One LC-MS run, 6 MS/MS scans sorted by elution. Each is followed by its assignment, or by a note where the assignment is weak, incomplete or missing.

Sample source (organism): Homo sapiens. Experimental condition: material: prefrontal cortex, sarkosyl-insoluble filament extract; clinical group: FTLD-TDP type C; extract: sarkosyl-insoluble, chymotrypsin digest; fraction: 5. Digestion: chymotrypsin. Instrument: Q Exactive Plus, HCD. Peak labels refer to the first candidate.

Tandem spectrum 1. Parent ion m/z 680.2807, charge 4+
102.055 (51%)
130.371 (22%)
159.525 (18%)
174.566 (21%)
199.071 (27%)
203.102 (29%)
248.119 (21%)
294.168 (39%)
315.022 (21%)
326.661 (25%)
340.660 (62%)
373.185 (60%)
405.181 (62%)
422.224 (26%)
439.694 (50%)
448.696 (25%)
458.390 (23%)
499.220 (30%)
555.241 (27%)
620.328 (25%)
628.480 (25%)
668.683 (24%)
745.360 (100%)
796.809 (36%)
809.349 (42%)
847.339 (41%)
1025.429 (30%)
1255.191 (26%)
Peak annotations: {"745.360": "y7", "373.185": "y7(2+)", "796.809": "y14(2+)", "847.339": "y15(2+)", "294.168": "b2", "422.224": "b3", "340.660": "b5(2+)", "809.349": "b6", "405.181": "b6(2+)", "448.696": "b7(2+)", "1025.429": "b8", "203.102": "b3-NH3(2+)", "439.694": "b7-H2O(2+)", "102.055": "immonium E"}
Best hit: RHQEEESETEEDEEDTPGHKSGY (high, 90%)
Modifications: none
Elemental formula: C109H160N32O50
Source protein: Filaggrin-2 (FLG2, Q5D862)

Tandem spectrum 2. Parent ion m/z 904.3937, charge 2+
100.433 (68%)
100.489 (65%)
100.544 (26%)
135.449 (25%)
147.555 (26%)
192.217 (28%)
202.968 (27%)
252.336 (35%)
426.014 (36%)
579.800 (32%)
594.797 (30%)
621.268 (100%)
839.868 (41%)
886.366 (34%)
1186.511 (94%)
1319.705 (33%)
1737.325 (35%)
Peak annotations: {"621.268": "y5", "1186.511": "b10"}
Best hit: IRGVEEEEEDGEMRE isolated at M+1 (low, 60%)

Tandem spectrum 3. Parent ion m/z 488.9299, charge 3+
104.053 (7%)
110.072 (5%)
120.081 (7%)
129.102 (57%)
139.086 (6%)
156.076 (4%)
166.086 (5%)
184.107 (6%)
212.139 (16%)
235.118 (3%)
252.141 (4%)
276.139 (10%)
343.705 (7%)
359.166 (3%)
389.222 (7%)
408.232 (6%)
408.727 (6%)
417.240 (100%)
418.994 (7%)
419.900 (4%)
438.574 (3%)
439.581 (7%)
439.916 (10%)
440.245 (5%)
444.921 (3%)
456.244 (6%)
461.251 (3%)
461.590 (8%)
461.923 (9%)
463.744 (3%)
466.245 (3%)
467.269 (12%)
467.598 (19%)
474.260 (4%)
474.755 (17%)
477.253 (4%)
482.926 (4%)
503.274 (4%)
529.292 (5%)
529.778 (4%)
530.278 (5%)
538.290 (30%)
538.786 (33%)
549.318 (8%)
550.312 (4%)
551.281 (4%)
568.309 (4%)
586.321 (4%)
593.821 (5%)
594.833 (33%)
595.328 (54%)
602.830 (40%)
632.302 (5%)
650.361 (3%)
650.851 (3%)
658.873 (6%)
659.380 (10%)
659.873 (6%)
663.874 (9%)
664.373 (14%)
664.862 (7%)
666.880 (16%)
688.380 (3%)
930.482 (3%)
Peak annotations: {"166.086": "y1", "549.318": "y5", "417.240": "y7(2+)", "474.755": "y8(2+)", "538.786": "y9(2+)", "595.328": "y10(2+)", "659.380": "y11(2+)", "276.139": "b2", "389.222": "b3", "632.302": "b5", "593.821": "b10(2+)", "650.361": "b11(2+)", "688.380": "y6-NH3", "408.727": "y7-NH3(2+)", "466.245": "y8-NH3(2+)", "530.278": "y9-NH3(2+)", "650.851": "y11-NH3(2+)", "212.139": "b2-CH4SO", "568.309": "b5-CH4SO", "467.598": "precursor-CH4SO(3+)", "482.926": "precursor-H2O(3+)", "104.053": "immonium M", "120.081": "immonium F"}
Best hit: M[+15.9949]KLQN[+0.9840]QRGGRIF (very high, 98%)
Modifications: oxidation on M1 and deamidation on N5
Elemental formula: C62H105N21O18S
Source protein: Ferritin heavy chain (FTH1, P02794)

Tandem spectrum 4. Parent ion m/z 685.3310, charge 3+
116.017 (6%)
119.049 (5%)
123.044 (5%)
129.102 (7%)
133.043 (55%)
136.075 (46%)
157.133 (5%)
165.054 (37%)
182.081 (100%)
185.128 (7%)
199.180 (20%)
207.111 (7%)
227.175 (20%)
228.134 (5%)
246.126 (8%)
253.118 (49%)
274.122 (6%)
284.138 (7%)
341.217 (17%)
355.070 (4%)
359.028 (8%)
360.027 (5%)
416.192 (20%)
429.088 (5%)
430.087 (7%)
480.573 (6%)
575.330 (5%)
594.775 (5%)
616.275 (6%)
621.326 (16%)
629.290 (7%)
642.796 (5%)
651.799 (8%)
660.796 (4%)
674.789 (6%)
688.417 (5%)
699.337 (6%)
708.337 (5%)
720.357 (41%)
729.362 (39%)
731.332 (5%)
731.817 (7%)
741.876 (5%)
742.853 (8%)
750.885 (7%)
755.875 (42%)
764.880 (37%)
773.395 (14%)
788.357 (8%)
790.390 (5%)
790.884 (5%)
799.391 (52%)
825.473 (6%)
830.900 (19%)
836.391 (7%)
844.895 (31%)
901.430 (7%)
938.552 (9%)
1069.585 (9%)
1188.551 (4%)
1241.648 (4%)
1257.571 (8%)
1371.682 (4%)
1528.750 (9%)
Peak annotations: {"182.081": "y1", "253.118": "y2", "227.175": "b2", "341.217": "b3", "575.330": "b5", "688.417": "b6", "825.473": "b7", "938.552": "b8", "1069.585": "b9", "1241.648": "b11", "621.326": "b11(2+)", "729.362": "b13(2+)", "1528.750": "b14", "764.880": "b14(2+)", "844.895": "b15(2+)", "901.430": "b16(2+)", "674.789": "y12-H2O(2+)", "731.332": "y13-H2O(2+)", "720.357": "b13-H2O(2+)", "755.875": "b14-H2O(2+)", "836.391": "b15-NH3(2+)", "199.180": "a2", "157.133": "IA-CO internal", "185.128": "IA internal", "228.134": "LN internal", "246.126": "C[+57.0215]I-CO internal", "274.122": "C[+57.0215]I internal", "416.192": "AC[+57.0215]IA internal", "133.043": "immonium C(cam)", "136.075": "immonium Y"}
Best hit: ILNPHIHLMGDESAC[+57.0215]IAY (very high, 99%)
Modifications: carbamidomethylation on C15
Elemental formula: C90H140N24O27S2
Source protein: Calcium/calmodulin-dependent protein kinase type II subunit alpha (CAMK2A, Q9UQM7)

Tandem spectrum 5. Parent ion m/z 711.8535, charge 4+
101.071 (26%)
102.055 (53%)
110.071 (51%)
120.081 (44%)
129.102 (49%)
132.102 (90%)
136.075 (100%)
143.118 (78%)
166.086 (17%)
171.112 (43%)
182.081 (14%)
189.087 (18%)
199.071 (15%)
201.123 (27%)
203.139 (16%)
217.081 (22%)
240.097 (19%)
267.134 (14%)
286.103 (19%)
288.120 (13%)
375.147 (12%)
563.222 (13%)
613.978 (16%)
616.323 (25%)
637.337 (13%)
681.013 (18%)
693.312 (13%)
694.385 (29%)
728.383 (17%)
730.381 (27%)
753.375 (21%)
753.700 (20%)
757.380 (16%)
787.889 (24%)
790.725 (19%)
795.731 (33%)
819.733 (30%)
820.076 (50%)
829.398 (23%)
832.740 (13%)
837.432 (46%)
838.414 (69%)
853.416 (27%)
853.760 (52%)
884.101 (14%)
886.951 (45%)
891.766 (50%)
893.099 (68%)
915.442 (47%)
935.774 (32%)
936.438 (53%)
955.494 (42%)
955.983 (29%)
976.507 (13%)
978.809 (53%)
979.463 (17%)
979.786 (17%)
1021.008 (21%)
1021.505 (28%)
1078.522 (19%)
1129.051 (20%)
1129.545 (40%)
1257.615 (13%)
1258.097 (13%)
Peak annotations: {"166.086": "y1", "616.323": "y12(2+)", "730.381": "y14(2+)", "787.889": "y15(2+)", "837.432": "y16(2+)", "886.951": "y17(2+)", "955.494": "y18(2+)", "637.337": "y18(3+)", "1021.008": "y19(2+)", "681.013": "y19(3+)", "1078.522": "y20(2+)", "1129.051": "y21(2+)", "790.725": "y22(3+)", "819.733": "y23(3+)", "853.416": "y24(3+)", "891.766": "y25(3+)", "915.442": "y26(3+)", "171.112": "b2", "143.118": "a2", "375.147": "ADTS internal", "102.055": "immonium E", "110.071": "immonium H", "120.081": "immonium F", "1021.505": "y19(2+) 13C", "1129.545": "y21(2+) 13C"}
Best hit: VADTSLTDMHVVDVELSGPRGPTGRSF isolated at M+1 (very high, 99%)
Modifications: none
Elemental formula: C121H195N35O42S
Source protein: Aspartate dehydrogenase domain-containing protein (ASPDH, A6ND91)

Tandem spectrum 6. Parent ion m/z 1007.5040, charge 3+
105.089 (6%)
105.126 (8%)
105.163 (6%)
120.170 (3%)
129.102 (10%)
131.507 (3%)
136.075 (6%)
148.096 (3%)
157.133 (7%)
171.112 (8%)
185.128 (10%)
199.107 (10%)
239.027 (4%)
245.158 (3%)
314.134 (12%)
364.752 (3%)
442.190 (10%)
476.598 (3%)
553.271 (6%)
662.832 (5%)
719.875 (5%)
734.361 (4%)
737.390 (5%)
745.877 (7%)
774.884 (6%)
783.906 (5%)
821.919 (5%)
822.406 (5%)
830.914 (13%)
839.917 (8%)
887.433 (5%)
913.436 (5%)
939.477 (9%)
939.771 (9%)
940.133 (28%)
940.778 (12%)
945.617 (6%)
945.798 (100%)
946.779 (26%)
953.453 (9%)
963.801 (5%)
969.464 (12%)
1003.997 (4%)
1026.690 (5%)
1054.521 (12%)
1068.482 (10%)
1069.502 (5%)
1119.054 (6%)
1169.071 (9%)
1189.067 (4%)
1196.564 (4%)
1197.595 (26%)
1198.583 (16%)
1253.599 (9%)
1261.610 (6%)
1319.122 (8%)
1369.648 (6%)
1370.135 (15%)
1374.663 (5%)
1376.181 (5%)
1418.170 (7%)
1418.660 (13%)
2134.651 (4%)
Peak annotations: {"553.271": "y4", "737.390": "y6", "953.453": "y8", "1068.482": "y9", "1196.564": "y10", "939.477": "y16(2+)", "1003.997": "y17(2+)", "1054.521": "y18(2+)", "1169.071": "y20(2+)", "1197.595": "y21(2+)", "1261.610": "y22(2+)", "1319.122": "y23(2+)", "1369.648": "y24(2+)", "913.436": "y24(3+)", "1418.170": "y25(2+)", "969.464": "y26(3+)", "185.128": "b2", "774.884": "y13-NH3(2+)", "1189.067": "y21-NH3(2+)", "157.133": "a2", "442.190": "PTDQ internal", "136.075": "immonium Y", "1418.660": "y25(2+) 13C"}
Best hit: IAPTDQGTQTEALQQLQKDSEAIRSQY isolated at M+1 (very high, 99%)
Modifications: none
Elemental formula: C127H207N37O48
Source protein: 55 kDa erythrocyte membrane protein (MPP1, Q00013)